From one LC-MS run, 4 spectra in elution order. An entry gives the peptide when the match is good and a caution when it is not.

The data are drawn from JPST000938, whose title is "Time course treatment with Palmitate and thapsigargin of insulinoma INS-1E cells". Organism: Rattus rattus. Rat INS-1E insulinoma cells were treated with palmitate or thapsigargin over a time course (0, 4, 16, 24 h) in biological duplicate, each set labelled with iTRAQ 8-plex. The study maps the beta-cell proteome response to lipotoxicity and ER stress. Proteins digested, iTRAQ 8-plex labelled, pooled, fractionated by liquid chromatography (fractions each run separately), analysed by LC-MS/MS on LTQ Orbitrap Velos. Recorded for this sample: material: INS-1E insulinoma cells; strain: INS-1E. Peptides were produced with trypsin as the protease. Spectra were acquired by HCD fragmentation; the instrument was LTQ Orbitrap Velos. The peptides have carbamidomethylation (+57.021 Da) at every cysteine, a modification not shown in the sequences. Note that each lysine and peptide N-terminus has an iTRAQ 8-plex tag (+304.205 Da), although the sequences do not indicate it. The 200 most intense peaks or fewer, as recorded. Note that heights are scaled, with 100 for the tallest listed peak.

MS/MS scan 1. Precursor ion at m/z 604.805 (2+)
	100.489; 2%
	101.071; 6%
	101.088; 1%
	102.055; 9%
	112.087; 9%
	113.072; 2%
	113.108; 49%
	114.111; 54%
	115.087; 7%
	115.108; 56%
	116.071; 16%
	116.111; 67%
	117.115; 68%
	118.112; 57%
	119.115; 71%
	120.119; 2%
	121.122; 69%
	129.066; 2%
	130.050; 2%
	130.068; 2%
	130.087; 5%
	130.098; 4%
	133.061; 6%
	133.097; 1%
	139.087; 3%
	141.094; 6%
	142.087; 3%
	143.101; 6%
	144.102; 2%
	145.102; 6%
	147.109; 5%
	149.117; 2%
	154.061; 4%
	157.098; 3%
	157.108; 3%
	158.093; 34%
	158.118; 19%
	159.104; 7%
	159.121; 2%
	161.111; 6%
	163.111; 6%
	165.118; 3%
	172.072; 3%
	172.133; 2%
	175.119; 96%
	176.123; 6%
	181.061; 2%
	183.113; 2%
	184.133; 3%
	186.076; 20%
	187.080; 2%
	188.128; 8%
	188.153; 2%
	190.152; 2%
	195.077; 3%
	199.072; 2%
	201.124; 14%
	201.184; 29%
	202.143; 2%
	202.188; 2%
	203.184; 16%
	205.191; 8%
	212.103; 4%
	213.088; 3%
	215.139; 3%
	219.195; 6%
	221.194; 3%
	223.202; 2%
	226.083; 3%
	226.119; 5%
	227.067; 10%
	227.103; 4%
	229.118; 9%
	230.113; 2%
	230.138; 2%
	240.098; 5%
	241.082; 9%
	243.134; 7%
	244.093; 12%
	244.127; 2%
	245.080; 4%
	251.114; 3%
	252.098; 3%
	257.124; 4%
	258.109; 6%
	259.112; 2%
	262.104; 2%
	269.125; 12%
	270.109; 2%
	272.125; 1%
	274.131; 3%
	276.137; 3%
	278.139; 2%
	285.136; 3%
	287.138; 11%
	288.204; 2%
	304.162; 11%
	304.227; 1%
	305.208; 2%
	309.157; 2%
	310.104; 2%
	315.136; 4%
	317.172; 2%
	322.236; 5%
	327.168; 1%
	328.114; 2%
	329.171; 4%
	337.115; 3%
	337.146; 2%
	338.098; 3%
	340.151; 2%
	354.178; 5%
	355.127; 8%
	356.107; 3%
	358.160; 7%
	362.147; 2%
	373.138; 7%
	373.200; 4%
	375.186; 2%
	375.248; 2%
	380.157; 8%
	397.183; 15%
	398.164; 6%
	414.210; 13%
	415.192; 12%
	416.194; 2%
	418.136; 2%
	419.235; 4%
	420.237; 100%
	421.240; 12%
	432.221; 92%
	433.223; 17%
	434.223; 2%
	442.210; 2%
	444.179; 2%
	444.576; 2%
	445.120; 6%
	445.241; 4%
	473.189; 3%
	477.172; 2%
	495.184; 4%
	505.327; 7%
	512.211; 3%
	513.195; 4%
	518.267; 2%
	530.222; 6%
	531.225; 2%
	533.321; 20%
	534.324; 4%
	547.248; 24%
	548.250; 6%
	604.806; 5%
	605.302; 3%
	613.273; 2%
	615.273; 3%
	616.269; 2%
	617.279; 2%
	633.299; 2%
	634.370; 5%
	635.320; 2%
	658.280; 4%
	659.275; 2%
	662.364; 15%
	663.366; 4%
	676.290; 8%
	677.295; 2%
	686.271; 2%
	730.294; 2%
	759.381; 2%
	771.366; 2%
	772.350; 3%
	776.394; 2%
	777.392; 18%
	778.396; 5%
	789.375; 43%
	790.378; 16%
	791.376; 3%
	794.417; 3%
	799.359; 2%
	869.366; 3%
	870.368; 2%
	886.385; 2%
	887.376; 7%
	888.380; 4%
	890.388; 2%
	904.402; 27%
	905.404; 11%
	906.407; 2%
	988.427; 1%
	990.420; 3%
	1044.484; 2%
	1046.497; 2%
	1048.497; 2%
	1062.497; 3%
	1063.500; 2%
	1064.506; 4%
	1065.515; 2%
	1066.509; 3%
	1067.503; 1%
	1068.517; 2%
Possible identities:
1) DLEDQER (90%)
Backbone bonds with an ion: 6 of 6; Protein match: DNA polymerase delta catalytic subunit (Pold1, O54747)
Fragment annotation:
* 175.119 = y1
* 304.162 = y2
* 432.221 = y3
* 547.248 = y4
* 274.131 = y4^2
* 676.290 = y5
* 789.375 = y6
* 420.237 = b1
* 533.321 = b2
* 662.364 = b3
* 777.392 = b4
* 157.108 = y1-H2O
* 158.093 = y1-NH3
* 287.138 = y2-NH3
* 414.210 = y3-H2O
* 415.192 = y3-NH3
* 530.222 = y4-NH3
* 658.280 = y5-H2O
* 771.366 = y6-H2O
* 772.350 = y6-NH3
* 759.381 = b4-H2O
* 505.327 = a2
* 634.370 = a3
* 604.806 = precursor^2
* 215.139 = int(LE-CO)
* 227.067 = int(ED-H2O)
* 230.113 = int(QE-CO)
* 240.098 = int(QE-H2O)
* 243.134 = int(LE)
* 244.093 = int(DQ)
* 245.080 = int(ED)
* 258.109 = int(QE)
* 340.151 = int(LED-H2O)
* 355.127 = int(EDQ-H2O)
* 358.160 = int(LED)
* 373.138 = int(EDQ)
* 101.071 = immonium Q
* 102.055 = immonium E
* 112.087 = immonium R-NH3
* 305.208 = cleaved tag
* 113.108 = tag reporter
* 114.111 = tag reporter
* 115.108 = tag reporter
* 116.111 = tag reporter
* 117.115 = tag reporter
* 118.112 = tag reporter
* 119.115 = tag reporter
* 120.119 = tag reporter
* 121.122 = tag reporter
* 176.123 = y1+i
* 259.112 = int(QE)+i
* 416.194 = y3-NH3+i
* 421.240 = b1+i
* 433.223 = y3+i
* 434.223 = y3+2i
* 531.225 = y4-NH3+i
* 534.324 = b2+i
* 548.250 = y4+i
* 605.302 = precursor^2+i
* 659.275 = y5-H2O+i
* 663.366 = b3+i
* 677.295 = y5+i
* 778.396 = b4+i
* 790.378 = y6+i
* 791.376 = y6+2i

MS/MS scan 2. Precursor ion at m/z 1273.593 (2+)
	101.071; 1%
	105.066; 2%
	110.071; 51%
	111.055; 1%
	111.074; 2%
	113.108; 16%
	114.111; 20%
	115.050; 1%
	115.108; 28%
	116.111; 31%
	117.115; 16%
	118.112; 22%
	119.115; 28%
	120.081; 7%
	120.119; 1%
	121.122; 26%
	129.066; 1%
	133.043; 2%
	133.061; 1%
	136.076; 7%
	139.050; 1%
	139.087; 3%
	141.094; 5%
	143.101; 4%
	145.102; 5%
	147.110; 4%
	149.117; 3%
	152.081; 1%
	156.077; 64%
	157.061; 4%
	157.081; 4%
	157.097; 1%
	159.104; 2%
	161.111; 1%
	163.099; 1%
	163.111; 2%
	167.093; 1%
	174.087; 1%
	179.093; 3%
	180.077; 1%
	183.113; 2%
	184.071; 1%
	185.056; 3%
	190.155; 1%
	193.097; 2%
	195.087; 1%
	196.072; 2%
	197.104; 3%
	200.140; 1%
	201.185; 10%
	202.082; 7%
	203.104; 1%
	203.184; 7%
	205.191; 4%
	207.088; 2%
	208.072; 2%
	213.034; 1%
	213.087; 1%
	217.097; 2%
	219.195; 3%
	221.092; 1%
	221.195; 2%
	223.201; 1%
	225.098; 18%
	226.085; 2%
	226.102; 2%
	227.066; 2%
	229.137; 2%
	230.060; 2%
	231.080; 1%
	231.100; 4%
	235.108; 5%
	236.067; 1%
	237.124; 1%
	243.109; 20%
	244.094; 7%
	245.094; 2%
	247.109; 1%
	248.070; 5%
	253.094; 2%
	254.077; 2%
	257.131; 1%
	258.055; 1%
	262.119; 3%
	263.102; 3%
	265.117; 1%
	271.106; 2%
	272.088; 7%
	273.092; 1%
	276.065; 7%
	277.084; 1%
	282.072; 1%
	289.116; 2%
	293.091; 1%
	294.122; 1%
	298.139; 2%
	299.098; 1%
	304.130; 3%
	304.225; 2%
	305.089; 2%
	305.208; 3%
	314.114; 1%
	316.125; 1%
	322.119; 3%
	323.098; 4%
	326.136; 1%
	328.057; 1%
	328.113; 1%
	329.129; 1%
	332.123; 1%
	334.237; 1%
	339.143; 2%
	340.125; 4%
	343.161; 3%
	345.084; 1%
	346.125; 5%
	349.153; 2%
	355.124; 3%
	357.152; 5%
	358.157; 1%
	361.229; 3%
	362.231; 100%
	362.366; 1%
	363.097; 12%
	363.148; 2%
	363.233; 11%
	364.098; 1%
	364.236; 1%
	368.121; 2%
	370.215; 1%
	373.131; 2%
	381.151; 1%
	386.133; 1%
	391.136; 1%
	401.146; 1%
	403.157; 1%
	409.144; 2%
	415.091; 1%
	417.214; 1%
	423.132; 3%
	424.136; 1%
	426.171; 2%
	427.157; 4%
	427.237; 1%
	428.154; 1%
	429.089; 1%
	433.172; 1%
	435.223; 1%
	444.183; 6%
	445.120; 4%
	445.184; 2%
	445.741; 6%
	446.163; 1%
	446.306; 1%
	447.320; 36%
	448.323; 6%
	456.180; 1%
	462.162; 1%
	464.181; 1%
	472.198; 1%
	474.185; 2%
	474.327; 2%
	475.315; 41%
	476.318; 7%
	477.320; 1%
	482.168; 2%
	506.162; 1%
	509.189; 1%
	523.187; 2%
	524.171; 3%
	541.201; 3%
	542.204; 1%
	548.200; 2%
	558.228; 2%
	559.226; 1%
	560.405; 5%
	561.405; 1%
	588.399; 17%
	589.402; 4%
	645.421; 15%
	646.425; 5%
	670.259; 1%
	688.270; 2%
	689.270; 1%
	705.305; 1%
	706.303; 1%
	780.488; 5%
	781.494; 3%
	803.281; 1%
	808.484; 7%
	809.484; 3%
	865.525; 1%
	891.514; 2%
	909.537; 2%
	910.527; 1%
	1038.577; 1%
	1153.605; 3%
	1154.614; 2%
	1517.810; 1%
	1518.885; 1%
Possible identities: unidentified

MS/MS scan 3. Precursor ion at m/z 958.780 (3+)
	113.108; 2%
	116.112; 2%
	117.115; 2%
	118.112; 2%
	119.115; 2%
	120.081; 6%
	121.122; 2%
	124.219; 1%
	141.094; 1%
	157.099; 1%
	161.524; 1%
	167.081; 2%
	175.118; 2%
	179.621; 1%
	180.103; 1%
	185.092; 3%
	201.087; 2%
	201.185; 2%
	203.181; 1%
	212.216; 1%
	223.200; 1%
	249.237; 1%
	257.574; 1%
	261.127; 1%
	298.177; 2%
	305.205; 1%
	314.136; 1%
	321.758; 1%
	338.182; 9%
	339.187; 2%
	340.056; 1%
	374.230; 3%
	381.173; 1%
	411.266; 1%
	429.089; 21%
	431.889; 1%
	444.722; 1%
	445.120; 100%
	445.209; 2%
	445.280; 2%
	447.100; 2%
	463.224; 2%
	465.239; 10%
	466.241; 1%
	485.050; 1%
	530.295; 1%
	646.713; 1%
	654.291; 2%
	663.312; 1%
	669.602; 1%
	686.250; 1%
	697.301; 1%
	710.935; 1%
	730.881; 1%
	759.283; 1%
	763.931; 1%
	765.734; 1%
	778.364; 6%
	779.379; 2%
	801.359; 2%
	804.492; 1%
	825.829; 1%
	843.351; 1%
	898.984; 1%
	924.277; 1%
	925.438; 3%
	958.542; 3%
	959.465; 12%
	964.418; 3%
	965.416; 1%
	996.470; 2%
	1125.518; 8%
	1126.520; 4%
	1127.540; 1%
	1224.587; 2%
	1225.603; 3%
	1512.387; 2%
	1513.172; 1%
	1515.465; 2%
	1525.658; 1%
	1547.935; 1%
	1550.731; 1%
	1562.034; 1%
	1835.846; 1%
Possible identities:
1) CPTDFAEVPSILM(+15.99)EYFSNDYR (99%)
Backbone bonds with an ion: 11 of 20; Protein match: Mitochondrial intermediate peptidase (Mipep, Q01992)
Fragment annotation:
* 175.118 = y1
* 338.182 = y2
* 654.291 = y5
* 801.359 = y6
* 964.418 = y7
* 465.239 = b1
* 778.364 = b4
* 925.438 = b5
* 996.470 = b6
* 1125.518 = b7
* 1224.587 = b8
* 298.177 = int(PSI)
* 314.136 = int(PTD)
* 411.266 = int(PSIL)
* 113.108 = tag reporter
* 116.112 = tag reporter
* 117.115 = tag reporter
* 118.112 = tag reporter
* 119.115 = tag reporter
* 121.122 = tag reporter
* 339.187 = y2+i
* 466.241 = b1+i
* 779.379 = b4+i
* 965.416 = y7+i
* 1126.520 = b7+i
* 1127.540 = b7+2i
* 1225.603 = b8+i

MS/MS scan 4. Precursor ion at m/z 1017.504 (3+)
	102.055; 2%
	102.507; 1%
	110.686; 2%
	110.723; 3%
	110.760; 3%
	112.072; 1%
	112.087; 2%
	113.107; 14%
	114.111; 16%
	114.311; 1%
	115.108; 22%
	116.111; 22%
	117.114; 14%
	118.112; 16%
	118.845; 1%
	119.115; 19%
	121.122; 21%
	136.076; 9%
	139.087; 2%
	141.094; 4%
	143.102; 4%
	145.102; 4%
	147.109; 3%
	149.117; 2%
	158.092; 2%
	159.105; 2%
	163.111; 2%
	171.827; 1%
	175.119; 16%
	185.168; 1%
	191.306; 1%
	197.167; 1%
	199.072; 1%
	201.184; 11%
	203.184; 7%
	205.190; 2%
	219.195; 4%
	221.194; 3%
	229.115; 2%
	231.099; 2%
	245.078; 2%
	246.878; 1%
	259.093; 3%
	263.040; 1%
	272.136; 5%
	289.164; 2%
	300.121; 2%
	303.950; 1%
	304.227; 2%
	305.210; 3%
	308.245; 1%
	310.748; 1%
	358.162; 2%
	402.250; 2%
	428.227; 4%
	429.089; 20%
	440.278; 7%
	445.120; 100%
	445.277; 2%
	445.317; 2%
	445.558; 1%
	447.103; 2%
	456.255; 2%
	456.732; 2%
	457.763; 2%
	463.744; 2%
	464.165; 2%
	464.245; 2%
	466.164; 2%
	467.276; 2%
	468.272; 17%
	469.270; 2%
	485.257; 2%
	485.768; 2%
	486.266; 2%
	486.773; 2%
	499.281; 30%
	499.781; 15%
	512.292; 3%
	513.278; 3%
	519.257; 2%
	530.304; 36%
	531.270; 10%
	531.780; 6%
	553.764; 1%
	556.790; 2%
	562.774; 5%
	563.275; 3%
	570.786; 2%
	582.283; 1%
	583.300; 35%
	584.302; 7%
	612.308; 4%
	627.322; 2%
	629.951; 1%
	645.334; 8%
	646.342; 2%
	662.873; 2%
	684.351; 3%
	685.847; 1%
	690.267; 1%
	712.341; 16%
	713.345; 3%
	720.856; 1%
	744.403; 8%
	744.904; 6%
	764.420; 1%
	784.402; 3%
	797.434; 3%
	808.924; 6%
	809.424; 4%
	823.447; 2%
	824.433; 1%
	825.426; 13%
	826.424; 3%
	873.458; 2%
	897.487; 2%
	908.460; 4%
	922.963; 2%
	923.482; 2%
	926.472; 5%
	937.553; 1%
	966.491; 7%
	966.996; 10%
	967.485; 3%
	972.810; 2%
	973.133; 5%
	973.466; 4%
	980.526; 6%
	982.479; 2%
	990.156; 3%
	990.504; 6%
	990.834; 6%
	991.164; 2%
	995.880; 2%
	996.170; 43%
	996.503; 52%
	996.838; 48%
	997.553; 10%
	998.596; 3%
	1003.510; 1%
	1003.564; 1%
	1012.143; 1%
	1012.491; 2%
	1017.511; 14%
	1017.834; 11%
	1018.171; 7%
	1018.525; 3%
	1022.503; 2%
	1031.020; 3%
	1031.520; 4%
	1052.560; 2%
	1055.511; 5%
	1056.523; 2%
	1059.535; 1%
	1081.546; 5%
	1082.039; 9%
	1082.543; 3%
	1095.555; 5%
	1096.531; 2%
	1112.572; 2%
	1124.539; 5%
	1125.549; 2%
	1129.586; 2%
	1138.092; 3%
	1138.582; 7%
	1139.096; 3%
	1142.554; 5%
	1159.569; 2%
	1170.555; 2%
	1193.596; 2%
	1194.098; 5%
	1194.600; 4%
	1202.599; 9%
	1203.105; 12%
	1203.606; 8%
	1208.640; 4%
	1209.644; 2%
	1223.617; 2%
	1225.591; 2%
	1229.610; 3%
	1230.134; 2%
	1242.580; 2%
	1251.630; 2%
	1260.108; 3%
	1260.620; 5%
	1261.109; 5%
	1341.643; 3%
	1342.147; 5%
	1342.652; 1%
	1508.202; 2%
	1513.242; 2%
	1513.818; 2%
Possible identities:
1) YDELTESVEEYVLDM(+15.99)LRDQLNR (95%)
Backbone bonds with an ion: 14 of 21
Fragment annotation:
* 175.119 = y1
* 289.164 = y2
* 402.250 = y3
* 530.304 = y4
* 645.334 = y5
* 457.763 = y7^2
* 531.270 = y8^2
* 468.272 = b1
* 583.300 = b2
* 712.341 = b3
* 825.426 = b4
* 926.472 = b5
* 1055.511 = b6
* 1142.554 = b7
* 158.092 = y1-NH3
* 272.136 = y2-NH3
* 512.292 = y4-H2O
* 513.278 = y4-NH3
* 627.322 = y5-H2O
* 784.402 = y6-NH3
* 897.487 = y7-NH3
* 997.553 = y8-CH4SO
* 499.281 = y8-CH4SO^2
* 1112.572 = y9-CH4SO
* 1159.569 = y9-NH3
* 685.847 = y11-H2O^2
* 1225.591 = y20-H2O^2
* 908.460 = b5-H2O
* 1124.539 = b7-H2O
* 1223.617 = b8-H2O
* 440.278 = a1
* 684.351 = a3
* 797.434 = a4
* 996.170 = precursor-CH4SO^3
* 1017.511 = precursor^3
* 358.162 = int(DEL)
* 102.055 = immonium E
* 112.087 = immonium R-NH3
* 136.076 = immonium Y
* 305.210 = cleaved tag
* 113.107 = tag reporter
* 114.111 = tag reporter
* 115.108 = tag reporter
* 116.111 = tag reporter
* 117.114 = tag reporter
* 118.112 = tag reporter
* 119.115 = tag reporter
* 121.122 = tag reporter
* 469.270 = b1+i
* 499.781 = y8-CH4SO^2+i
* 531.780 = y8^2+i
* 584.302 = b2+i
* 646.342 = y5+i
* 713.345 = b3+i
* 826.424 = b4+i
* 996.503 = precursor-CH4SO^3+i
* 996.838 = precursor-CH4SO^3+2i
* 1017.834 = precursor^3+i
* 1018.171 = precursor^3+2i
* 1056.523 = b6+i
* 1125.549 = b7-H2O+i